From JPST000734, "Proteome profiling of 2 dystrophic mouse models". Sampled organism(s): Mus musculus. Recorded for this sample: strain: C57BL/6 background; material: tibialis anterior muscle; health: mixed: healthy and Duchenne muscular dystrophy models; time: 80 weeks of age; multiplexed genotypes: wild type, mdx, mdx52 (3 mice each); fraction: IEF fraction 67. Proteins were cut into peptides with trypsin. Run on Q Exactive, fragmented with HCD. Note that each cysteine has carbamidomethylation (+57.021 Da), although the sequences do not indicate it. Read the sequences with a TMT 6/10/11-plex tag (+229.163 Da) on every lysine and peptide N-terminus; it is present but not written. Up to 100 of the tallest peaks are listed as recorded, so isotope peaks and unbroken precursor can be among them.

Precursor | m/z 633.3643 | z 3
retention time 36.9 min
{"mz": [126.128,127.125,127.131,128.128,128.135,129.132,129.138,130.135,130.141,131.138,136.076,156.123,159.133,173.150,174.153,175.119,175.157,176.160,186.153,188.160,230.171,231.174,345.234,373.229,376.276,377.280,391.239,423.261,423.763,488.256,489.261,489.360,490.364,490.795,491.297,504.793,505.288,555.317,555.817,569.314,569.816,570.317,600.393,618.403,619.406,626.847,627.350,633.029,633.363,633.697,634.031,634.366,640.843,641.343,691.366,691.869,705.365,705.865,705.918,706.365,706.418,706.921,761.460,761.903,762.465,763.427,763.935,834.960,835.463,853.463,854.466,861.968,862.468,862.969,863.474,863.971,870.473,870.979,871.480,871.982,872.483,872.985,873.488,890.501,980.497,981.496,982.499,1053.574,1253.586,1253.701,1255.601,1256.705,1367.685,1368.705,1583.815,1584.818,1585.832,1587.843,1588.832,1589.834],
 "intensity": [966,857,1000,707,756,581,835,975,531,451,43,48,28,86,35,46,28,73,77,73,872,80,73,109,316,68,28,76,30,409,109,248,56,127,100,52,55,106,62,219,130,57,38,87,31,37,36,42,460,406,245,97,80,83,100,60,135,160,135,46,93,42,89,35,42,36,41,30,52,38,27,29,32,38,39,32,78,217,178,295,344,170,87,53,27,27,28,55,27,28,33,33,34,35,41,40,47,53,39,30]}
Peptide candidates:
- E[+14.0157]DKYEE[+14.0157]EIK	90%
Mods: methylation on E1 and methylation on E6 | Chemical formula: C77[13C]12H143N14[15N]3O27 | Calculated mass: 1897.0653 Da | Share of listed intensity explained: 79% | Neutral mass: 1897.071 Da | Stretches of unproven order: none
Interpreted peaks: 127.131 = reporter, 130.135 = reporter, 126.128 = reporter, 230.171 = intact tag, 127.125 = reporter, 129.138 = reporter, 128.135 = reporter, 128.128 = reporter, 129.132 = reporter, 130.141 = reporter, 633.363 = precursor+++, 131.138 = reporter, 488.256 = b2, 633.697 = precursor+++ 13C, 376.276 = y1, 489.360 = y2, 634.031 = precursor+++ 13C2, 569.314 = b5++, 705.865 = b7++ 13C, 705.918 = y7++, 705.365 = b7++, 569.816 = b5++ 13C, 373.229 = b1, 489.261 = b2 13C, 634.366 = precursor+++ 13C3, 706.418 = y7++ 13C, 761.460 = y4, 618.403 = y3, 641.343 = b6++ 13C, 640.843 = b6++, 231.174 = intact tag 13C, 423.261 = b3++, 345.234 = a1, 377.280 = y1 13C, 570.317 = b5++ 13C2, 490.364 = y2 13C, 1053.574 = y6, 890.501 = y5, 504.793 = b4++, 706.365 = b7++ 13C2, 136.076 = imm. Y, 706.921 = y7++ 13C2, 762.465 = y4 13C, 763.935 = y8++ 13C, 600.393 = y3-H2O, 763.427 = y8++, 761.903 = b8++, 619.406 = y3 13C, 423.763 = b3++ 13C